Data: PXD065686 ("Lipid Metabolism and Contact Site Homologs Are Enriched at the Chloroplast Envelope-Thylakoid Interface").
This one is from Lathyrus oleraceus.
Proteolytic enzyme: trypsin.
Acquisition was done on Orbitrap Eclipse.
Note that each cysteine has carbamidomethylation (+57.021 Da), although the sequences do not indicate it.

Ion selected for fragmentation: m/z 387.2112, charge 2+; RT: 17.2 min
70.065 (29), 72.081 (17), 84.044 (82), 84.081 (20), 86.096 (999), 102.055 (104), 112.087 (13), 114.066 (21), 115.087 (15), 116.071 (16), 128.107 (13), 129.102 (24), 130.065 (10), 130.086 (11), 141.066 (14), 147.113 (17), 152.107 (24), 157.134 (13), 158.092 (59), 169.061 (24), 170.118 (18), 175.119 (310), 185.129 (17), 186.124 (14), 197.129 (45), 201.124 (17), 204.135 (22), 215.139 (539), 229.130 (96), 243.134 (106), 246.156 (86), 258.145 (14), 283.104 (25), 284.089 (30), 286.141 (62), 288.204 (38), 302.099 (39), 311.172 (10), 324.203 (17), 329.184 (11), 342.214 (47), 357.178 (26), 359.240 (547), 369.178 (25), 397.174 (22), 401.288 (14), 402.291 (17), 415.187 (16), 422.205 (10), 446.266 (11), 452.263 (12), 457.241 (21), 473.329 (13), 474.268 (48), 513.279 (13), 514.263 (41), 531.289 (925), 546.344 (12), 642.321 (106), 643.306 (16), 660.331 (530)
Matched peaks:
175.119: y1
246.156: y2
359.240: y3
474.268: y4
531.289: y5
660.331: y6
243.134: b2
415.187: b4
158.092: y1-NH3
229.130: y2-NH3
342.214: y3-NH3
457.241: y4-NH3
513.279: y5-H2O
514.263: y5-NH3
642.321: y6-H2O
643.306: y6-NH3
397.174: b4-H2O
215.139: a2
157.134: int(LA-CO)
185.129: int(LA)
284.089: int(EGD-H2O)
286.141: int(GDL)
302.099: int(EGD)
357.178: int(GDLA)
84.044: imm. E-H2O
86.096: imm. L/I
102.055: imm. E
112.087: imm. R-NH3
Rank 1: LEGDLAR [very high, 99%]
Molecular formula: C32H56N10O12 | Precursor mass error: -0.1 ppm | Matched intensity: 89% | Bonds covered: 6 of 6 | Species: Pisum sativum | Measured neutral mass: 772.408 Da | Residues whose order the peaks leave open: none